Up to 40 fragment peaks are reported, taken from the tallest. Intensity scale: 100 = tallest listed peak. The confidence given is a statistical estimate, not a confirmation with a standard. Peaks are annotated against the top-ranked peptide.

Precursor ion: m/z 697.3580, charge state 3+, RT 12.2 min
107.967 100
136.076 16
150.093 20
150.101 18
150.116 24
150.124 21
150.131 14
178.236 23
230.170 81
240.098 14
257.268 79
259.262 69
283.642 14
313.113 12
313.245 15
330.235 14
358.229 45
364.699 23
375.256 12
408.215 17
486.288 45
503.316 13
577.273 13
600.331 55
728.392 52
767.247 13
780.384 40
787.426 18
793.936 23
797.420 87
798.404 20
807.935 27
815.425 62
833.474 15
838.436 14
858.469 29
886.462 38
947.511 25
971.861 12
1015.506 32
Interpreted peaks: 833.474 (y5) | 947.511 (y6) | 358.229 (b1) | 486.288 (b2) | 600.331 (b3) | 728.392 (b4) | 815.425 (b5) | 886.462 (b6) | 1015.506 (b7) | 807.935 (b10^2) | 797.420 (b5-H2O) | 798.404 (b5-NH3) | 330.235 (a1) | 787.426 (a5) | 858.469 (a6) | 230.170 (whole tag)
Putative IDs:
1) (tmt)-QQNQSAEQNK(tmt)QQNS (99%)
PTMs: a TMT 6/10/11-plex tag on the N-terminus and a TMT 6/10/11-plex tag on K10; Elemental formula: C78[13C]8H142N26[15N]2O32; Calculated monoisotopic mass: 2089.0554 Da; Bond coverage: 10 of 13; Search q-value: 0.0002; Neutral mass: 2089.052 Da; Residues whose order the peaks leave open: Q11-S14

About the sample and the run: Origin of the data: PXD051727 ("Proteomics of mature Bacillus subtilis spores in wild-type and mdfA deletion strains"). This one is from Bacillus subtilis PY79. Experimental condition: strain: PY79; material: mature spores; extract: high pH reversed-phase peptide fraction; fraction: 2. Proteins were subjected to digestion with trypsin. The mass spectrometer used for acquisition was Orbitrap Fusion.